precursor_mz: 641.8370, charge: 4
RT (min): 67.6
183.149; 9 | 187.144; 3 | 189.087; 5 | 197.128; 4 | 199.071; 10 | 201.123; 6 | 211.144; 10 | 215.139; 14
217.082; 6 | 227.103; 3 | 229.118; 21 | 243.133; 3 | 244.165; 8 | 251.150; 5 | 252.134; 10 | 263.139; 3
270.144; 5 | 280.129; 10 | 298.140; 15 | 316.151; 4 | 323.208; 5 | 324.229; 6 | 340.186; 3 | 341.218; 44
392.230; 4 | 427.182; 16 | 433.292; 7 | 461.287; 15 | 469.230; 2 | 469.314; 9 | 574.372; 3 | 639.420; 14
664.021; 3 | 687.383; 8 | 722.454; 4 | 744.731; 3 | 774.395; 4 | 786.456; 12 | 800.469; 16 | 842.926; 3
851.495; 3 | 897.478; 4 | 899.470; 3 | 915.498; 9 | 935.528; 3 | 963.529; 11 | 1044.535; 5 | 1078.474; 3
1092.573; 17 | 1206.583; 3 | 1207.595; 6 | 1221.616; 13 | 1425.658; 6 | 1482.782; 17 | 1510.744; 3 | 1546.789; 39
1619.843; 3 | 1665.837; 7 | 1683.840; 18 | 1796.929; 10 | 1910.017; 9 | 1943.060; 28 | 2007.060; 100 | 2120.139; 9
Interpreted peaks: {"y2 +PK": 244.165, "y3 +P": 341.218, "y4 +K": 469.314, "y6 +GI": 639.420, "y7 +M[Oxidation]": 786.456, "y8 +E": 915.498, "y9 +E": 1044.535, "y10 +Y": 1207.595, "y13 +PEL": 1546.789, "y14 +H": 1683.840, "y15 +L": 1796.929, "y16 +L": 1910.017, "y17 +P": 2007.060, "y18 +L": 2120.139, "b2 +ES": 217.082, "b3 +V": 316.151, "b20^3": 774.395, "y3-H2O": 323.208, "y7-CH4SO": 722.454, "y8-CH4SO": 851.495, "y8-H2O": 897.478, "y13-CH4SO": 1482.782, "y14-CH4SO": 1619.843, "y14-H2O": 1665.837, "y17-CH4SO": 1943.060, "b2-H2O": 199.071, "b3-H2O": 298.140, "b4-H2O": 427.182, "a2": 189.087, "internal LP-CO": 183.149, "internal VE-CO": 201.123, "internal LP": 211.144, "internal EL-CO": 215.139, "internal PE": 227.103, "internal VE": 229.118, "internal EL": 243.133, "internal LH": 251.150, "internal LPL": 324.229, "internal ELP": 340.186, "internal PLLH": 461.287, "internal PLLHPE": 687.383}
Suggested sequence: ESVELPLLHPELYEEM[Oxidation]GIKPPK
ID confidence: confident
Not ruled out: none
Modified residues: oxidation on M16 | Monoisotopic mass: 2563.3244 Da | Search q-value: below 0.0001 | Measured neutral mass: 2563.319 Da | Stretches of unproven order: E1-S2, P10-L12, G17-I18, P21-K22

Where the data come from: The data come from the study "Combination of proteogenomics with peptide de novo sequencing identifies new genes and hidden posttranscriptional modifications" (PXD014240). The sample originates from Sordaria macrospora. The digest was prepared with trypsin.